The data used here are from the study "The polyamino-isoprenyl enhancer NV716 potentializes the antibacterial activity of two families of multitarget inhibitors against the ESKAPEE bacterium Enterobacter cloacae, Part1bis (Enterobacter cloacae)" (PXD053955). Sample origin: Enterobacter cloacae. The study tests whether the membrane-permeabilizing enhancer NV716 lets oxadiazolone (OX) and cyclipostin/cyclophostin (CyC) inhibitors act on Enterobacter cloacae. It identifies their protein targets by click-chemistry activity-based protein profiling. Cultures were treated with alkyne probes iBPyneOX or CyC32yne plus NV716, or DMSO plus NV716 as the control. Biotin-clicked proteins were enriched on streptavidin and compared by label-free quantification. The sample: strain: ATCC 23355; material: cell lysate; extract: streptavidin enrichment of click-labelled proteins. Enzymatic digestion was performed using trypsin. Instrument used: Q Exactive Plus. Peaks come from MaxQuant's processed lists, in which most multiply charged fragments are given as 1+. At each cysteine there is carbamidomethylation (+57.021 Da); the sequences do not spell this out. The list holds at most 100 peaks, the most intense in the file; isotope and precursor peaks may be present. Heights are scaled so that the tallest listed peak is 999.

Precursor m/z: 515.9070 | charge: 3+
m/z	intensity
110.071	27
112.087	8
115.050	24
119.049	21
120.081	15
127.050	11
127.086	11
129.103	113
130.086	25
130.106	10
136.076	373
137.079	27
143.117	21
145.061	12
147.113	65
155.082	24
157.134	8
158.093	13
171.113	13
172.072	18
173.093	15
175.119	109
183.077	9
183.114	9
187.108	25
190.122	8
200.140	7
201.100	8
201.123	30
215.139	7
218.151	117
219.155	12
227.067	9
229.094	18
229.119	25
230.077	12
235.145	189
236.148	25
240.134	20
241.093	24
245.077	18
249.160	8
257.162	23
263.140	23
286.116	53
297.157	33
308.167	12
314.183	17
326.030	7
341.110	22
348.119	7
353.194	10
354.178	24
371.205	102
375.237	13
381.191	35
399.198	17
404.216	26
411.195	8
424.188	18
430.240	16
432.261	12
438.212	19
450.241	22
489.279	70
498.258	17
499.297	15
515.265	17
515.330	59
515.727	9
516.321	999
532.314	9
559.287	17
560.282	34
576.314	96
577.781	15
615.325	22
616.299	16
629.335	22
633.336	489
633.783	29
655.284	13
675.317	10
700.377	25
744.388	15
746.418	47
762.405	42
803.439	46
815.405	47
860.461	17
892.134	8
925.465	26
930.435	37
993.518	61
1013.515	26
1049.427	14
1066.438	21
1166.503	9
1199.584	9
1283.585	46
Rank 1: YVEDNYETKADAK (0.99)
Modifications: none; Calculated mass: 1544.6995 Da; Precursor error: -0.2 ppm; Cleavages seen: 8 of 12; From protein: Acetate kinase (ackA, A0A7H8UET2); Organism: Enterobacter cloacae
Peaks accounted for:
129.10 y1-H2O
130.09 y1-NH3
130.11 y1-H2O iso1
136.08 imm Y
137.08 imm Y iso1
147.11 y1
200.14 y2-H2O
201.12 y2-NH3
218.15 y2
219.16 y2 iso1
235.15 a2
236.15 a2 iso1
263.14 b2
404.22 y4
532.31 y5
577.78 y10 2+
633.78 y11-NH3 2+
744.39 y7-H2O
762.41 y7
925.47 y8
1283.59 y11